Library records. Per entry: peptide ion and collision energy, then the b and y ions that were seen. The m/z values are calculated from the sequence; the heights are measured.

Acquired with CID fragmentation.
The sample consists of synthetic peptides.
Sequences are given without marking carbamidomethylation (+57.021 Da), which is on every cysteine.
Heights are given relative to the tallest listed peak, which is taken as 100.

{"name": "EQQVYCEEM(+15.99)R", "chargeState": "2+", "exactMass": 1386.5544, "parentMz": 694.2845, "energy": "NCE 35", "mz_values": [258.108, 322.154, 386.167, 451.197, 452.170, 485.235, 501.705, 565.734, 580.240, 629.763, 648.299, 740.270, 808.329, 903.333, 937.372, 1002.402, 1066.415, 1130.460, 1213.450], "intensity_values": [3, 4, 2, 9, 2, 4, 3, 13, 16, 3, 7, 50, 2, 100, 1, 18, 2, 9, 2], "annotation": ["b2", "y2", "b3", "y3", "y6^2", "b4", "y7^2", "y8^2", "y4", "y9^2", "b5", "y5", "b6", "y6", "b7", "y7", "b8", "y8", "b9"]}

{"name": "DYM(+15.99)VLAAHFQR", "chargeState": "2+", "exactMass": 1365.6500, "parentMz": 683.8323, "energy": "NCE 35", "mz_values": [279.098, 303.178, 329.675, 421.735, 426.133, 450.246, 459.213, 471.269, 525.201, 532.747, 544.787, 587.305, 596.776, 626.319, 638.285, 658.342, 709.323, 729.379, 780.360, 842.463, 917.419, 941.532, 1064.487, 1088.567, 1192.546], "intensity_values": [2, 6, 1, 3, 35, 27, 3, 4, 32, 3, 34, 56, 5, 44, 37, 84, 26, 100, 21, 65, 28, 30, 11, 4, 8], "annotation": ["b2", "y2", "y5^2", "y7^2", "b3", "y3", "b8^2", "y8^2", "b4", "b9^2", "y9^2", "y4", "b10^2", "y10^2", "b5", "y5", "b6", "y6", "b7", "y7", "b8", "y8", "b9", "y9", "b10"]}

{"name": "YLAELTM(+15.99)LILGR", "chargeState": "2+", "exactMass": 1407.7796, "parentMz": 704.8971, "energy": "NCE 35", "mz_values": [232.140, 277.155, 345.224, 348.192, 458.309, 466.784, 477.234, 531.305, 566.823, 571.393, 590.318, 623.365, 691.366, 718.428, 819.476, 838.401, 932.560, 951.486, 1061.602, 1064.570, 1132.639, 1177.654, 1234.675], "intensity_values": [43, 20, 75, 9, 32, 3, 14, 3, 20, 23, 28, 8, 8, 29, 69, 9, 32, 32, 32, 78, 65, 100, 6], "annotation": ["y2", "b2", "y3", "b3", "y4", "y8^2", "b4", "y9^2", "y10^2", "y5", "b5", "y11^2", "b6", "y6", "y7", "b7", "y8", "b8", "y9", "b9", "y10", "b10", "b11"]}

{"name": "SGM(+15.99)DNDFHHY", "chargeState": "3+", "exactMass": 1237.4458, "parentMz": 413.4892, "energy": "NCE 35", "mz_values": [145.061, 182.081, 228.603, 292.096, 302.137, 319.140, 359.651, 407.123, 416.672, 456.199, 474.186, 521.166, 529.193, 547.703, 576.214, 603.267, 636.193, 718.294, 832.337, 947.364], "intensity_values": [11, 15, 3, 5, 57, 8, 7, 53, 1, 15, 69, 13, 39, 100, 84, 7, 17, 2, 1, 1], "annotation": ["b2", "y1", "y3^2", "b3", "y4^2", "y2", "y5^2", "b4", "y6^2", "y3", "y7^2", "b5", "b9^2", "y8^2", "y9^2", "y4", "b6", "y5", "y6", "y7"]}

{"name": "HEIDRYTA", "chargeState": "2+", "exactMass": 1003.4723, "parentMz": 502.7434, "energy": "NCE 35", "mz_values": [191.103, 267.109, 326.164, 380.193, 407.696, 458.220, 495.220, 510.267, 625.294, 651.321, 738.378, 814.384, 867.421], "intensity_values": [1, 40, 5, 7, 10, 39, 9, 10, 19, 2, 100, 2, 48], "annotation": ["y2", "b2", "b5^2", "b3", "b6^2", "b7^2", "b4", "y4", "y5", "b5", "y6", "b6", "y7"]}

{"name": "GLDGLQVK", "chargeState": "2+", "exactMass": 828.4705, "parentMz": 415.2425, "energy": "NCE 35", "mz_values": [147.113, 171.113, 246.181, 286.140, 330.190, 343.161, 374.240, 386.732, 456.245, 487.324, 544.345, 584.304, 659.372, 683.372], "intensity_values": [4, 28, 5, 14, 4, 3, 10, 2, 6, 5, 24, 4, 100, 9], "annotation": ["y1", "b2", "y2", "b3", "y6^2", "b4", "y3", "y7^2", "b5", "y4", "y5", "b6", "y6", "b7"]}

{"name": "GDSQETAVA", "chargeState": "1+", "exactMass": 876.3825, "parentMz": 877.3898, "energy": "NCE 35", "mz_values": [517.189, 618.237, 689.274, 788.342], "intensity_values": [3, 3, 27, 100], "annotation": ["b5", "b6", "b7", "b8"]}

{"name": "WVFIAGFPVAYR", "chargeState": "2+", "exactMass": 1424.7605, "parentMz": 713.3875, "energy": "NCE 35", "mz_values": [286.155, 338.182, 409.219, 433.223, 508.288, 546.307, 570.814, 605.341, 617.345, 674.366, 752.409, 809.430, 821.434, 880.468, 993.552, 1017.556, 1088.593, 1140.620, 1251.656], "intensity_values": [14, 3, 3, 22, 2, 14, 11, 43, 41, 11, 21, 100, 22, 69, 25, 2, 3, 43, 2], "annotation": ["b2", "y2", "y3", "b3", "y4", "b4", "y10^2", "y5", "b5", "b6", "y6", "y7", "b7", "y8", "y9", "b9", "b10", "y10", "b11"]}

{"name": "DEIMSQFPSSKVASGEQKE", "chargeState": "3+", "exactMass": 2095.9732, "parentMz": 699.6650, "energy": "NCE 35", "mz_values": [245.077, 358.161, 488.259, 489.201, 533.257, 575.291, 576.233, 590.278, 623.817, 625.790, 675.324, 677.310, 710.842, 748.347, 754.359, 761.381, 782.869, 804.897, 847.416, 851.360, 870.417, 911.420, 926.959, 975.511], "intensity_values": [13, 13, 1, 4, 2, 3, 4, 6, 21, 5, 7, 11, 3, 8, 5, 10, 1, 61, 4, 6, 100, 4, 61, 11], "annotation": ["b2", "b3", "y9^2", "b4", "y4", "y11^2", "b5", "y5", "y12^2", "b11^2", "b12^2", "y6", "b13^2", "y7", "b14^2", "y14^2", "b15^2", "y15^2", "y8", "b7", "y16^2", "b17^2", "y17^2", "y9"]}

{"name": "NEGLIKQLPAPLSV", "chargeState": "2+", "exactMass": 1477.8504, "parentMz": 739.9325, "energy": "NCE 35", "mz_values": [244.093, 301.114, 414.198, 415.255, 486.292, 527.282, 533.337, 581.335, 583.345, 618.390, 637.877, 655.377, 681.393, 682.911, 696.429, 783.436, 824.488, 896.520, 952.583, 993.573, 1064.610, 1065.667, 1178.751, 1235.772, 1274.747], "intensity_values": [4, 9, 15, 56, 4, 19, 3, 12, 84, 1, 28, 3, 28, 3, 11, 9, 6, 100, 40, 5, 93, 69, 2, 7, 3], "annotation": ["b2", "b3", "b4", "y4", "y5", "b5", "y10^2", "b11^2", "y6", "y12^2", "b12^2", "b6", "b13^2", "y13^2", "y7", "b7", "y8", "b8", "y9", "b9", "b10", "y10", "y11", "y12", "b12"]}

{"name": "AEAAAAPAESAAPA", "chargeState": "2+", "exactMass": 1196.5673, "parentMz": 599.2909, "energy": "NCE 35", "mz_values": [187.108, 258.145, 272.124, 343.161, 414.198, 416.214, 485.235, 545.257, 582.288, 616.294, 653.325, 713.346, 782.368, 784.384, 855.421, 869.400, 926.458, 940.437, 1011.474], "intensity_values": [19, 3, 3, 4, 19, 5, 81, 4, 5, 1, 3, 100, 9, 38, 5, 1, 2, 6, 67], "annotation": ["y2", "y3", "b3", "b4", "b5", "y5", "b6", "y6", "b7", "y7", "b8", "y8", "b9", "y9", "y10", "b10", "y11", "b11", "b12"]}